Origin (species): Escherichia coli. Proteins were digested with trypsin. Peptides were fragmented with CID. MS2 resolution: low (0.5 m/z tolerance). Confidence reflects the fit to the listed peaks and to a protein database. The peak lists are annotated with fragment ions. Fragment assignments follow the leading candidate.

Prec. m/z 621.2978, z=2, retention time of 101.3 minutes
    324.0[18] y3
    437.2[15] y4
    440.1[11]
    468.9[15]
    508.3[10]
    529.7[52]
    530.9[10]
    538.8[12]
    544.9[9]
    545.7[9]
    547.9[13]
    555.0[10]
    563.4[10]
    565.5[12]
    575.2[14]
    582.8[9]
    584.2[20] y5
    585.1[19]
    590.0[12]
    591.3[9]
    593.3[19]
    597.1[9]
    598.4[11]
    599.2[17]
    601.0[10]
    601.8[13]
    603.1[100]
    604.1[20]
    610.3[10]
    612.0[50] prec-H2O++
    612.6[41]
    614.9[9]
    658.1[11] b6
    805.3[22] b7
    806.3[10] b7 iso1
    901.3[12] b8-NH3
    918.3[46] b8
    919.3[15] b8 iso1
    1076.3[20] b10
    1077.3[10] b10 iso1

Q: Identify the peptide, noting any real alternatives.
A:
1) LNM[Oxidation]GPEFLSAF (confidence 90%)
2) LNMGP[Oxidation]EFLSAF (confidence 5%)
These differ only in where the modification sits.

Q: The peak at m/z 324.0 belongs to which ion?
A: Peak m/z 324.0 -> y3: the last 3 residues (SAF), charge 1+.

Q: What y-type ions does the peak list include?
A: y3, y4 and y5.

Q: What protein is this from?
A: Aspartate-semialdehyde dehydrogenase (asd, P0A9R0), residues 335 to 345.